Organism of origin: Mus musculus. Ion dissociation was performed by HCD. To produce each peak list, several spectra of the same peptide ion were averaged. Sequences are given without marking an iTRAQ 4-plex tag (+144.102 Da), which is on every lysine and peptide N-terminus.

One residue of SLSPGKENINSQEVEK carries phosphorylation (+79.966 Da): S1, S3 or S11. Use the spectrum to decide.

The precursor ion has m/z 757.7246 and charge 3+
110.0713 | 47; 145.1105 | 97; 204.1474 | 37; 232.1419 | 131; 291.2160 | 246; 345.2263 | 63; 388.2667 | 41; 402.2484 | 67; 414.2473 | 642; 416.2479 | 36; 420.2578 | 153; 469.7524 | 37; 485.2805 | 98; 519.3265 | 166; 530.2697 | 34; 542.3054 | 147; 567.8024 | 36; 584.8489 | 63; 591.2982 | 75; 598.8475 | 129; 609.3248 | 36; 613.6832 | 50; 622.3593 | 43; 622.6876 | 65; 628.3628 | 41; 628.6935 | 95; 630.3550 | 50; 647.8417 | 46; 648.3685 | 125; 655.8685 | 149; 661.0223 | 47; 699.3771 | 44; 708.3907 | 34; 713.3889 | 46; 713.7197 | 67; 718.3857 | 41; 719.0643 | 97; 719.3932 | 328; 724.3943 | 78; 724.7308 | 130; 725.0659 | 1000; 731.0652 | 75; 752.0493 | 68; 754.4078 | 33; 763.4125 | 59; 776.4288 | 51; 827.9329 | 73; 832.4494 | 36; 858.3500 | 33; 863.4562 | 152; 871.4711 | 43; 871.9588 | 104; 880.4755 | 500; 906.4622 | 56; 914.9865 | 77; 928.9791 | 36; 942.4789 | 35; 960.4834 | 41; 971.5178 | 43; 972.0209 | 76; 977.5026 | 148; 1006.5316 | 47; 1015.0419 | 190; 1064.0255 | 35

b1 at 232.1419 and b2 at 345.2263 can be explained by S3 but not by S1. Placement on S3 fits y6 at 863.4562, y13^2+ at 880.4755 and y7 at 977.5026; placement on S11 does not. The site is S3: SLS(+79.97)PGKENINSQEVEK.

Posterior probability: 0.99
Peak annotations: y1 (291.2160) | y2 (420.2578) | y3 (519.3265) | y4 (648.3685) | y5 (776.4288) | y6 (863.4562) | y7 (977.5026) | y13^2+ (880.4755) | b1 (232.1419) | b2 (345.2263) | b6^2+ (469.7524) | b8^2+ (591.2982) | b9^2+ (647.8417) | y2-H2O (402.2484) | y4-H2O (630.3550) | y7-NH3 (960.4834) | y13-H2O^2+ (871.4711) | y13-NH3^2+ (871.9588) | y14-H3PO4^2+ (914.9865) | b3-H3PO4 (414.2473) | b7-H3PO4^2+ (485.2805) | b8-H3PO4^2+ (542.3054) | b9-H3PO4^2+ (598.8475) | b10-H3PO4^2+ (655.8685) | b12-H3PO4^2+ (763.4125) | b13-H3PO4^2+ (827.9329) | a1 (204.1474) | p-H3PO4^3+ (725.0659) | p-NH3^3+ (752.0493) | whole tag (145.1105)